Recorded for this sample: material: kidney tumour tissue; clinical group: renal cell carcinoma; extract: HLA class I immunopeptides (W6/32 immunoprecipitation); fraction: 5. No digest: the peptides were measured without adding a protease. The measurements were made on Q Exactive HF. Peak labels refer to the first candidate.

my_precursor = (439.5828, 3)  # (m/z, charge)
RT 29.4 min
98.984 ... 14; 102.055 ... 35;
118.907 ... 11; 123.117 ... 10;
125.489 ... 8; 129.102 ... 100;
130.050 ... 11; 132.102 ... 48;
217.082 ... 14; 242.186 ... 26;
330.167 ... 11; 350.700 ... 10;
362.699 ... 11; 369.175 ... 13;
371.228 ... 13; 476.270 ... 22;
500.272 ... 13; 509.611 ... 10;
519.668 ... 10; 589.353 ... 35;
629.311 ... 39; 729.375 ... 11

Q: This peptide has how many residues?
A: Peptide length = 11 residues.

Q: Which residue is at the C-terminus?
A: Leucine or isoleucine (L/I)

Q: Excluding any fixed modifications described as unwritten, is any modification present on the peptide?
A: The answer is no.

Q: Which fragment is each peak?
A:
y1 +L: 132.102
y4 +KSE: 476.270
y5 +L: 589.353
b3 +KEL: 371.228
b4 +E: 500.272
b5 +E: 629.311
y3-H2O: 330.167
imm(E): 102.055

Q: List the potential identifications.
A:
  KELEEVLKSEL	99%

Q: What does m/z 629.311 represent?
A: The ion b5 gives the peak at m/z 629.311; it corresponds to the first 5 residues (KELEE), charge 1+.

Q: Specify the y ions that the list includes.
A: y1, y4 and y5.